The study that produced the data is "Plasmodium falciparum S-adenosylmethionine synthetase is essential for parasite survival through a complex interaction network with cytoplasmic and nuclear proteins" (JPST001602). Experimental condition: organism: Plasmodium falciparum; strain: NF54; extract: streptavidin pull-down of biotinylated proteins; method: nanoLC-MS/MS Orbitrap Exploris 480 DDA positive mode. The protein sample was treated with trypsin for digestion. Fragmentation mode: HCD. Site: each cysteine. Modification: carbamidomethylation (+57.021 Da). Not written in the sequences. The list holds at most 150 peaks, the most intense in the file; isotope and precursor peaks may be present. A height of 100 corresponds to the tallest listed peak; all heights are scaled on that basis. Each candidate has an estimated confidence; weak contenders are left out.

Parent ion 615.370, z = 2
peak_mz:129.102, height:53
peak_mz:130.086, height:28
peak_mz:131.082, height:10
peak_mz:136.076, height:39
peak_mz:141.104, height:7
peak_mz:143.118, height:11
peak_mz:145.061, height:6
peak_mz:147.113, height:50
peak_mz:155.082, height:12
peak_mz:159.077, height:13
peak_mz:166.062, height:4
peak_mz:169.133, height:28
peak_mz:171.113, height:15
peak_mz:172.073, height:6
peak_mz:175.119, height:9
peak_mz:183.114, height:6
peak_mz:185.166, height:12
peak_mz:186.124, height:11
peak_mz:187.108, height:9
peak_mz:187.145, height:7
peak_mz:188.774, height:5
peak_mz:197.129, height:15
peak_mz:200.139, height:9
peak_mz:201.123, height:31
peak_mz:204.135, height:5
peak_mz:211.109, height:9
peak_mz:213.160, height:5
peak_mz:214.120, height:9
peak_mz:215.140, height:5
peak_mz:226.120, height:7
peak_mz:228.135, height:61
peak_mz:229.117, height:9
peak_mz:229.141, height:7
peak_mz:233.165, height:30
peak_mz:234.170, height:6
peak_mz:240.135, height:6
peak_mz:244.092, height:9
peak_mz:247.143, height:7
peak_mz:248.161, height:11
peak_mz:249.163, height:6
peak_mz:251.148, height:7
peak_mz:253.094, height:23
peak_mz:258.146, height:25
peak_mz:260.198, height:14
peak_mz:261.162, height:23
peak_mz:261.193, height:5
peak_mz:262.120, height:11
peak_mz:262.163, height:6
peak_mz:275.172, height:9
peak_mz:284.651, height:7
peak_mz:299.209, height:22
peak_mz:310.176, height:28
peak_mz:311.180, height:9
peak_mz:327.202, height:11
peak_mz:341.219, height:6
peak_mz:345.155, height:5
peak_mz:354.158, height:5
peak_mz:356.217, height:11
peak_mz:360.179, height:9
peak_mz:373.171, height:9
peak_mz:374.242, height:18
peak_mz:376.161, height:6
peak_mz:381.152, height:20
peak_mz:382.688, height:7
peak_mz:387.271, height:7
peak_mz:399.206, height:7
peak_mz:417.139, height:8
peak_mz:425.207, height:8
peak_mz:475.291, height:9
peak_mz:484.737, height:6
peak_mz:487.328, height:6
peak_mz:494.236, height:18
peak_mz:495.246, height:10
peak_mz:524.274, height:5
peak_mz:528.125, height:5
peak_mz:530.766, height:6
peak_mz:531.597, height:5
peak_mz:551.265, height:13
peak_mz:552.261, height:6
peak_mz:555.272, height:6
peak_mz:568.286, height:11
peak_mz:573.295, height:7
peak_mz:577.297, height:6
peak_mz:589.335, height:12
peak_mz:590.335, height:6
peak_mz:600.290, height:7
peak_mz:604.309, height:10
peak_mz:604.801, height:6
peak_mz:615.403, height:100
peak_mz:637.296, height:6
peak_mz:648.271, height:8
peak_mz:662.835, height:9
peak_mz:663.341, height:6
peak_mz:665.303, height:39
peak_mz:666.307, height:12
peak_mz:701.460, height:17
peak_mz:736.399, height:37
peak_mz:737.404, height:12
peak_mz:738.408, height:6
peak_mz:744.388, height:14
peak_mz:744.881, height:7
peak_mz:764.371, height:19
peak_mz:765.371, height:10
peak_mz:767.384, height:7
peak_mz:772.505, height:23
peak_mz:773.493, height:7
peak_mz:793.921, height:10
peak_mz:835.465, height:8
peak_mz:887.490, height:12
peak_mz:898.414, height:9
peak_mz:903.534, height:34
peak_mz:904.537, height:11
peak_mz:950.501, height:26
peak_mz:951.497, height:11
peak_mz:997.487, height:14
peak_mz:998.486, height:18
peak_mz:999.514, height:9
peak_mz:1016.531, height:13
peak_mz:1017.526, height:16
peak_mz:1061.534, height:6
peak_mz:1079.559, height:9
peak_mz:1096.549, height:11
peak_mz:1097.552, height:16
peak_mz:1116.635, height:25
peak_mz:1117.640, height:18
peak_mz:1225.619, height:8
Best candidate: IGGVMATLIVQK, confident
Molecular formula: C55H100N14O15S
Bond coverage: 10 of 11
Fragment assignments: 147.113 -> y1 | 275.172 -> y2 | 374.242 -> y3 | 487.328 -> y4 | 701.460 -> y6 | 772.505 -> y7 | 903.534 -> y8 | 1116.635 -> y11 | 171.113 -> b2 | 228.135 -> b3 | 327.202 -> b4 | 129.102 -> y1-H2O | 130.086 -> y1-NH3 | 258.146 -> y2-NH3 | 143.118 -> a2 | 200.139 -> a3 | 299.209 -> a4 | 214.120 -> internal GGV | 341.219 -> internal IVQ | 904.537 -> y8 13C | 1117.640 -> y11 13C